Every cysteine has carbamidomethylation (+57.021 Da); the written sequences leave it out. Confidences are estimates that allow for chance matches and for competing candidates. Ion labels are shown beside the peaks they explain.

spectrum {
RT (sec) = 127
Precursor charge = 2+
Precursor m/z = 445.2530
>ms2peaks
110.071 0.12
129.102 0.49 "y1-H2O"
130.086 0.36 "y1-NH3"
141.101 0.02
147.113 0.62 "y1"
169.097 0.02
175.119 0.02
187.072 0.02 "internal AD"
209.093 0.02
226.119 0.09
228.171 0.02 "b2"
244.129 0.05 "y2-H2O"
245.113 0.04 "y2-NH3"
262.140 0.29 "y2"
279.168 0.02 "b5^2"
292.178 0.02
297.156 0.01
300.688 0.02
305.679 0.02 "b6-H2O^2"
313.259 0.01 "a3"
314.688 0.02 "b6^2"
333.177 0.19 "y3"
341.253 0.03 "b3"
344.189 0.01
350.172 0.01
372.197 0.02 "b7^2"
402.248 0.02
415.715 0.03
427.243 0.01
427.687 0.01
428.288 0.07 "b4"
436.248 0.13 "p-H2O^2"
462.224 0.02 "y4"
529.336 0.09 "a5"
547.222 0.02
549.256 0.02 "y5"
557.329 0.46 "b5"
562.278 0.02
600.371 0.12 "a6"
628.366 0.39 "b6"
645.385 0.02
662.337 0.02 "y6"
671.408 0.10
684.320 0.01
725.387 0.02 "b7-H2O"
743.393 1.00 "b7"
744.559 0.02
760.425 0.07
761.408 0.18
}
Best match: GK(me3)ISEADK
ID confidence: highly likely, 90%
Mods: trimethylation on K2
Chemical formula: C38H68N10O14
Monoisotopic mass: 888.4916 Da
Precursor error: -0.2 ppm
Matched intensity: 84%
Cleavages seen: 6 of 7
Source protein: Heat shock 70 kDa protein 1A (HSPA1A, P0DMV8)
Location: 560-567
Taxon: Homo sapiens
Observed mass: 888.491 Da
Order not shown by the fragments: G1-K2

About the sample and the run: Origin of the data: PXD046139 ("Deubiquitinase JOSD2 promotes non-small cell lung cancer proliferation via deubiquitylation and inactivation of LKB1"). The analysed material came from Homo sapiens. Digested with trypsin. Mass spectrometer Q Exactive Plus, fragmentation HCD.